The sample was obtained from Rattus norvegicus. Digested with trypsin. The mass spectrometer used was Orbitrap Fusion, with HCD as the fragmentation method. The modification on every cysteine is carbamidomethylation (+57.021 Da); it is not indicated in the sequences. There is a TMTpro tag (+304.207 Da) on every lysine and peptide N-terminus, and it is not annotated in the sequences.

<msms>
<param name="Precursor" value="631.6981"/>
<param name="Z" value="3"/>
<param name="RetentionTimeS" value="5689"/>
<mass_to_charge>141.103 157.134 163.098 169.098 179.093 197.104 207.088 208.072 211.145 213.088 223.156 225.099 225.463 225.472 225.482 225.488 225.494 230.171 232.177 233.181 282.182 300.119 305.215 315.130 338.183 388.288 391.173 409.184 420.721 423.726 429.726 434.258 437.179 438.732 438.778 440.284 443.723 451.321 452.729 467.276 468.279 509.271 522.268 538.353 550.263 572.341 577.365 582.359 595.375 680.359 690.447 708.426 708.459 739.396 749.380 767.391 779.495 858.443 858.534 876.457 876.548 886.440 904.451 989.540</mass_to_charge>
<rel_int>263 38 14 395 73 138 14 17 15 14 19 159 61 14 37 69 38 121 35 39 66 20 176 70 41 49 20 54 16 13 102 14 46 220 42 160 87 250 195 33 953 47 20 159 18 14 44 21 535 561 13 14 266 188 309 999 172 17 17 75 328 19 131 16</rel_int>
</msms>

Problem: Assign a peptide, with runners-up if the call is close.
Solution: YPDSHLPALGSK [secure, 99%]

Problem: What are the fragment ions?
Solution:
- 141.103: int PA-CO
- 169.098: int PA
- 197.104: int SH-CO
- 207.088: int SH-H2O
- 211.145: int LP
- 213.088: int PD
- 225.099: int SH
- 282.182: int LPA
- 300.119: int PDS
- 305.215: whole tag
- 338.183: int SHL
- 437.179: int PDSH
- 438.778: y6^2
- 440.284: a1
- 443.723: b5-H2O^2
- 451.321: y1
- 452.729: b5^2
- 468.279: b1
- 509.271: b6^2
- 538.353: y2
- 550.263: int PDSHL
- 577.365: y3-H2O
- 595.375: y3
- 680.359: b3
- 690.447: y4-H2O
- 708.459: y4
- 739.396: a4
- 749.380: b4-H2O
- 767.391: b4
- 779.495: y5
- 858.534: y6-H2O
- 876.457: a5
- 876.548: y6
- 886.440: b5-H2O
- 904.451: b5

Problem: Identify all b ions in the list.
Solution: b1, b3, b4, b5 and b6.